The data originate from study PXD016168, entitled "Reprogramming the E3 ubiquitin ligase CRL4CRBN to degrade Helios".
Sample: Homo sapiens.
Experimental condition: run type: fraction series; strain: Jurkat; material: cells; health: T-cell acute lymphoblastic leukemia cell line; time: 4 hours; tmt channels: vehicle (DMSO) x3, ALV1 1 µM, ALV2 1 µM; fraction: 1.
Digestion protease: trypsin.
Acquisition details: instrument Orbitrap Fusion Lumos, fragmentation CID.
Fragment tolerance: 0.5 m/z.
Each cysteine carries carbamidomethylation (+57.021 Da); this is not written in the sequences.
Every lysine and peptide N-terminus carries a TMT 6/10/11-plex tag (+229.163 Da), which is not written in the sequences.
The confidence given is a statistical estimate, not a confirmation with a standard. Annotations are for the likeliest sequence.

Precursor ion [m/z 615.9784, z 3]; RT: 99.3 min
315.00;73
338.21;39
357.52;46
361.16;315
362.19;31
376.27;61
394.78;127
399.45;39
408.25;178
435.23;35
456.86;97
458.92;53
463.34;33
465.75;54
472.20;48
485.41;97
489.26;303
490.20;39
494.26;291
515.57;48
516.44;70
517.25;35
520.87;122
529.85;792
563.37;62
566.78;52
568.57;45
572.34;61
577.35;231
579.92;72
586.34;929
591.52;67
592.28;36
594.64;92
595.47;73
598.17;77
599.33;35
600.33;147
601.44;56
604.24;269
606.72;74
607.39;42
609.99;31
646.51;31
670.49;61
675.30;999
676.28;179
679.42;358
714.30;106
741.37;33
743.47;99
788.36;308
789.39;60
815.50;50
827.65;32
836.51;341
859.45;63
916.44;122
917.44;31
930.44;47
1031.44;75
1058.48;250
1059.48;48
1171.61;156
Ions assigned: 338.21 y4++, 361.16 y2, 362.19 y2 13C, 394.78 y5++, 408.25 b6++, 456.86 b7-H2O++, 458.92 y7++, 465.75 b7++, 485.41 b8-H2O++, 489.26 y3, 490.20 y3 13C, 494.26 b8++, 516.44 y8++, 520.87 b9-H2O++, 529.85 b9++, 566.78 y9++, 572.34 a4, 577.35 b10-H2O++, 586.34 b10++, 600.33 b4, 601.44 b4 13C, 675.30 y4, 676.28 y4 13C, 679.42 b11++, 714.30 b5, 743.47 b12++, 788.36 y5, 789.39 y5 13C, 815.50 b6, 836.51 b13++, 859.45 y6, 916.44 y7, 917.44 y7 13C, 930.44 b7, 1031.44 y8, 1058.48 b9, 1059.48 b9 13C, 1171.61 b10
ID: GNAQNTDGAIWQWR (confidence 99%)
Mass error: +0.7 ppm
Backbone bonds with an ion: 10 of 13
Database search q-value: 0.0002
Protein: E3 ubiquitin-protein ligase TRIP12 (TRIP12, Q14669)
Protein positions: 753-766
Protein's organism: Homo sapiens
Neutral mass: 1844.913 Da
Order not shown by the fragments: G1-Q4